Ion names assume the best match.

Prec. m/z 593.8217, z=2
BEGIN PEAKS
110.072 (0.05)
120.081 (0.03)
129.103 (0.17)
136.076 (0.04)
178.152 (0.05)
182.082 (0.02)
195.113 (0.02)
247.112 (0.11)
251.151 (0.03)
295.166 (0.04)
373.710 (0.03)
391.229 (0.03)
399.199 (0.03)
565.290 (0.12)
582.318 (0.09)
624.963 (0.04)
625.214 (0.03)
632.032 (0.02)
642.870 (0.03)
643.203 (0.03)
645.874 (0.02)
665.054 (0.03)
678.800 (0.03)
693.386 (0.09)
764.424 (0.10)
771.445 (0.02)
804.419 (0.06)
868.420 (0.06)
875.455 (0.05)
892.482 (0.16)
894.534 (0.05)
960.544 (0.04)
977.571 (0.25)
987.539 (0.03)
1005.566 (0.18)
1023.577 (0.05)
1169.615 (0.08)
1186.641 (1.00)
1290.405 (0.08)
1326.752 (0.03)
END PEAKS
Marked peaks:
182.08: y1 +Y
295.17: y2 +L
565.29: b4
693.39: b5 +K
764.42: b6 +A
892.48: b7 +Q
1005.57: b8 +L
373.71: b6-H2O(2+)
875.46: b7-NH3
977.57: a8
1186.64: precursor
120.08: imm(F)
136.08: imm(Y)
First choice: RNFFKAQLY
Match confidence: 99%
Also possible: none found
PTMs: none; Chemical formula: C57H83N15O13; Error: -0.5 ppm; Matched intensity: 62%; Bonds covered: 5 of 8; Observed mass: 1185.629 Da

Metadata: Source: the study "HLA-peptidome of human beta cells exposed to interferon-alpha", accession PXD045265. Source organism: Homo sapiens. Sample conditions: strain: ECN90 beta-cell line; material: pancreatic beta cells; treatment: interferon-alpha; fraction: odd HPLC fractions pool. Protease digestion: not performed. Instrument used: Q Exactive HF.